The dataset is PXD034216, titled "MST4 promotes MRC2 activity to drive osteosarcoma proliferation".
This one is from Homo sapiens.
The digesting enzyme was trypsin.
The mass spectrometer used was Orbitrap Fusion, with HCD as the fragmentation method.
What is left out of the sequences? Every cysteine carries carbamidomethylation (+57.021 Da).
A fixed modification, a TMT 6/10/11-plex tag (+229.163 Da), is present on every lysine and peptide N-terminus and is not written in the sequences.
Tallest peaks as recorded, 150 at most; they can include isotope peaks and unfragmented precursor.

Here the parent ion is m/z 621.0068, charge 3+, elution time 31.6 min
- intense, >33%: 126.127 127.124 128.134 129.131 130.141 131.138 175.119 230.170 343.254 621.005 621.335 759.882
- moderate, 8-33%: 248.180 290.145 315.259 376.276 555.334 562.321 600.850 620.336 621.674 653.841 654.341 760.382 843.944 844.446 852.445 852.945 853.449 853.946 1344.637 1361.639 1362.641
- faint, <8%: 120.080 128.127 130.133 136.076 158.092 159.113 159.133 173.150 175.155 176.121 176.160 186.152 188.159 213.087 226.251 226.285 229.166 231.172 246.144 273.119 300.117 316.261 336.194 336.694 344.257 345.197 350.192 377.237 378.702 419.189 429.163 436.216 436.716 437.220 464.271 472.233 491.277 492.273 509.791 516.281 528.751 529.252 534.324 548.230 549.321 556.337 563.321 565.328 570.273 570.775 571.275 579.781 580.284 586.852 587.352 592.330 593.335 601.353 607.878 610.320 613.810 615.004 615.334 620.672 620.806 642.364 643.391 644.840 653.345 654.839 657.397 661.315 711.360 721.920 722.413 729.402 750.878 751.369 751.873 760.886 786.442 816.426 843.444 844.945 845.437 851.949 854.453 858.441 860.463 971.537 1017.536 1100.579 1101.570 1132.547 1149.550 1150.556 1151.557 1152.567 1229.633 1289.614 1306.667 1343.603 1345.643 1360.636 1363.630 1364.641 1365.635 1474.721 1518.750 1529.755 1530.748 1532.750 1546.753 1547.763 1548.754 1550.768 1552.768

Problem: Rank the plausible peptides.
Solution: LPDSSNKIEEDR
Confidence: confident
Close rivals: none found

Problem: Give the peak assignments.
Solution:
- cleaved tag, 230.170
- reporter ion, 126.127
- reporter ion, 130.141
- reporter ion, 127.124
- reporter ion, 129.131
- prec+++ 13C, 621.335
- reporter ion, 128.134
- reporter ion, 131.138
- prec+++, 621.005
- y1, 175.119
- y11++, 759.882
- b1, 343.254
- a1, 315.259
- y9++, 653.841
- y2, 290.145
- y11++ 13C, 760.382
- b3, 555.334
- prec+++ 13C2, 621.674
- y9++ 13C, 654.341
- b11++, 843.944
- b11++ 13C, 844.446
- b7++, 600.850
- y3, 419.189
- y1-NH3, 158.092
- cleaved tag 13C, 231.172
- y11++ 13C2, 760.886
- y11-NH3++, 751.369
- b6, 843.444
- b7++ 13C, 601.353
- b7-NH3++, 592.330
- b1 13C, 344.257
- b3 13C, 556.337
- y2-NH3, 273.119
- y10++, 711.360
- b11++ 13C2, 844.945
- b10++, 786.442
- int(PD), 213.087
- b9++, 721.920
- reporter ion, 130.133
- prec-NH3+++, 615.334
- y4, 548.230
- y11, 1518.750
- y11-H2O++, 750.878
- y5, 661.315
- a1 13C, 316.261
- y9++ 13C2, 654.839
- b8++, 657.397
- b4, 642.364
- reporter ion, 128.127
- y9, 1306.667
- prec-H2O+++, 615.004
- int(PDS), 300.117
- b5, 729.402
- y6++, 509.791
- y11-NH3++ 13C, 751.873
- y8++, 610.320
- y9-H2O++, 644.840
- y1 13C, 176.121

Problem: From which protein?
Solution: Rho GTPase-activating protein 29 (ARHGAP29, Q52LW3), residues 506 to 517.

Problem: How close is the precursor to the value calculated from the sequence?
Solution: Error -0.5 ppm vs. calculated m/z 621.0071.

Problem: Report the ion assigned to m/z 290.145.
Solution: It is y2 at m/z 290.145: the last 2 residues (DR), charge 1+.